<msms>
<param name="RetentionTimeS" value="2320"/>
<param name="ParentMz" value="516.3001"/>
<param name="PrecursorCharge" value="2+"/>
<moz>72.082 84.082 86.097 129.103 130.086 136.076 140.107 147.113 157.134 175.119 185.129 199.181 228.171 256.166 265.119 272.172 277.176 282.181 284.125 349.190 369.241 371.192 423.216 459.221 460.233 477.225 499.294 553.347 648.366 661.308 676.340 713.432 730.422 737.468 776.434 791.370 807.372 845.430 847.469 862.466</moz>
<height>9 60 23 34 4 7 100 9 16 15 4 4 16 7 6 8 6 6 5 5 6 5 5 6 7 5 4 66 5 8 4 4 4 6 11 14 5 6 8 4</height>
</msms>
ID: K[Propionyl]ADALKAMK, 75%
Interpreted peaks: [(84.082, "imm K-NH3"), (129.103, "y1-H2O"), (86.097, "imm L/I"), (228.171, "a2"), (157.134, "a1"), (776.434, "y7"), (147.113, "y1"), (847.469, "y8"), (256.166, "b2"), (349.190, "y3"), (371.192, "b3"), (130.086, "y1-NH3")]

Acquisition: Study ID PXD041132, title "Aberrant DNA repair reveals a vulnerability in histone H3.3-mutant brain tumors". Sample source (organism): Homo sapiens. The sample: strain: U2OS; material: cells (histone gel bands from total extract). The digestion used trypsin. Instrument = Q Exactive HF; fragmentation = HCD.